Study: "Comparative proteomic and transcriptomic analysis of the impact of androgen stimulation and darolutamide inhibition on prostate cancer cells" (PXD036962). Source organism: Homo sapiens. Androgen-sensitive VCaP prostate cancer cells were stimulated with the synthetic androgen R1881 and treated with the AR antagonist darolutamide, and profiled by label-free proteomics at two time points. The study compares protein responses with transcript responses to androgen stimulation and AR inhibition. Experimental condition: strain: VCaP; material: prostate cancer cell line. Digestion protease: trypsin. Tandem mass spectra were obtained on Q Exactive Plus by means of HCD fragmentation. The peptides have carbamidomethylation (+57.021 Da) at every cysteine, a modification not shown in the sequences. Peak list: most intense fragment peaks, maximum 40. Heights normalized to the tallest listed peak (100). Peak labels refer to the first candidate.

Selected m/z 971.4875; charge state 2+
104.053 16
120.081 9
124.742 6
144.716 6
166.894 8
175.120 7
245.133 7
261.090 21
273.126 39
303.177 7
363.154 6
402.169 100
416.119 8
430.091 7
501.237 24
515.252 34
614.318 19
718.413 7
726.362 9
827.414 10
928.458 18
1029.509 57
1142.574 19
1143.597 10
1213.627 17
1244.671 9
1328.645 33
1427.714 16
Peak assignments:
104.053: M immonium
175.120: y1
245.133: a2
261.090: internal-ME
273.126: b2
303.177: y2
402.169: b3
515.252: b4
614.318: b5
726.362: y6
827.414: y7
928.458: y8
1029.509: y9
1142.574: y10
1213.627: y11
1328.645: y12
1427.714: y13
Assignment: (+27.99)-IMEIVDAITTTAQSHQR, 85% or none of these, 15%
Molecular formula: C81H136N24O29S
Precursor mass error: -1.1 ppm
Share of listed intensity explained: 81%
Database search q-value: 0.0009
Taxon: Homo sapiens